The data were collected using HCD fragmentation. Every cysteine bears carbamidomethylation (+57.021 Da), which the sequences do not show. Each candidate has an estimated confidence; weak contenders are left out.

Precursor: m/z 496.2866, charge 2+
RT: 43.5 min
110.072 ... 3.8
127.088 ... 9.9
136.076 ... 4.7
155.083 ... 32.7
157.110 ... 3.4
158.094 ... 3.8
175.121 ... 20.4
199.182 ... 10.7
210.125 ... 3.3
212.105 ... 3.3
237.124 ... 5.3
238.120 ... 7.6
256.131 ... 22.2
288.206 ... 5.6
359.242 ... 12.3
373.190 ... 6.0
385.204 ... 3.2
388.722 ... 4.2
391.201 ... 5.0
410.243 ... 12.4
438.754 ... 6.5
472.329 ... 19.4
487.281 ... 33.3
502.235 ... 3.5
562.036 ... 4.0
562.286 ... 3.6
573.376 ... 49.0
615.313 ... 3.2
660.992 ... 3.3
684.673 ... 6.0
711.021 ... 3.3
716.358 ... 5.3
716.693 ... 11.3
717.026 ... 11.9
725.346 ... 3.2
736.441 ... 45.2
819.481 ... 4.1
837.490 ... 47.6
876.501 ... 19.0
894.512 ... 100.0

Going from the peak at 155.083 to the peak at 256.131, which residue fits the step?
Measured gap 101.048 versus residue mass 101.048: a match to threonine (T).

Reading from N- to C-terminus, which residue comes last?
Arginine, written R.

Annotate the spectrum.
127.09 is a2; 136.08 is imm Y; 155.08 is b2; 157.11 is y1-H2O; 158.09 is y1-NH3; 175.12 is y1; 238.12 is b3-H2O; 256.13 is b3; 288.21 is y2; 359.24 is y3; 410.24 is y7-H2O++; 438.75 is y8-H2O++; 472.33 is y4; 487.28 is p-H2O++; 502.24 is b5-H2O; 573.38 is y5; 615.31 is b6-H2O; 736.44 is y6; 819.48 is y7-H2O; 837.49 is y7; 876.50 is y8-H2O; 894.51 is y8

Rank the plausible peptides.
{"PGTYTLALR": 0.99}

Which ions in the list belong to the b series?
b2 and b3.

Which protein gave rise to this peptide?
N-chimaerin (CHN1, P15882), residues 79 to 87.

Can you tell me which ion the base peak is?
m/z 894.512 is due to y8, that is, the last 8 residues (GTYTLALR), charge 1+.